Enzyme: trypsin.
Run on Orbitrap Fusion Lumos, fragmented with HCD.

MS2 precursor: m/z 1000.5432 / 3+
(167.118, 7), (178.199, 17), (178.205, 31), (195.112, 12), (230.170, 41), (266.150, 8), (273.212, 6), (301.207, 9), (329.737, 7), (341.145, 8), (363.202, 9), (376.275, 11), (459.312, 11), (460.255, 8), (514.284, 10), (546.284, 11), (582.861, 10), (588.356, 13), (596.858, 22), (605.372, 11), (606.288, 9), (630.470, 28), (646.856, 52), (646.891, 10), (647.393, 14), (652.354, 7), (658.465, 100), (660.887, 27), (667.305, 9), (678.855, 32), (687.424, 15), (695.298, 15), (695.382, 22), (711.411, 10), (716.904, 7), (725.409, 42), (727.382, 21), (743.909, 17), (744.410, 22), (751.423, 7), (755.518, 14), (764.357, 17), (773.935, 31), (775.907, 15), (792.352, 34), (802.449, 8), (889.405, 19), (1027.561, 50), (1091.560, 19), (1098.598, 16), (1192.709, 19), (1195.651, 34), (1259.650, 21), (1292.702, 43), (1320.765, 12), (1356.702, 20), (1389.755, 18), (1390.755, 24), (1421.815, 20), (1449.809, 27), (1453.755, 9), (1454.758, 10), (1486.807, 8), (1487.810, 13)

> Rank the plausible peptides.
[TMT6plex]-AK[TMT6plex]PPPGGEQEPPPPAPQDVEM[Oxidation]K[TMT6plex]
Est. probability: 99%

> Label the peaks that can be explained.
167.118 is internal-PP-28 | 195.112 is internal-PP | 230.170 is intact tag | 266.150 is internal-PPA | 273.212 is a1 | 301.207 is b1 | 329.737 is b2^2 | 341.145 is internal-PQD | 363.202 is internal-PPPA | 376.275 is y1 | 459.312 is y2-64 | 460.255 is internal-PPPPA | 514.284 is y7-64^2 | 546.284 is y7^2 | 588.356 is y3-64 | 596.858 is b8^2 | 606.288 is internal-PPAPQD | 630.470 is a2 | 646.856 is y10-64^2 | 652.354 is y3 | 658.465 is b2 | 660.887 is b9^2 | 678.855 is y10^2 | 687.424 is y4-64 | 695.382 is y11-64^2 | 725.409 is b10^2 | 727.382 is y11^2 | 743.909 is y12-64^2 | 744.410 is y12-64^2 13C | 751.423 is y4 | 755.518 is b3 | 773.935 is b11^2 | 775.907 is y12^2 | 802.449 is y5-64 | 1027.561 is y7-64 | 1091.560 is y7 | 1098.598 is y8-64 | 1192.709 is b8 | 1195.651 is y9-64 | 1259.650 is y9 | 1292.702 is y10-64 | 1320.765 is b9 | 1356.702 is y10 | 1389.755 is y11-64 | 1390.755 is y11-64 13C | 1421.815 is a10 | 1449.809 is b10 | 1453.755 is y11 | 1454.758 is y11 13C | 1486.807 is y12-64 | 1487.810 is y12-64 13C

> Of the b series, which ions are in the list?
b1, b2, b3, b8, b9, b10 and b11.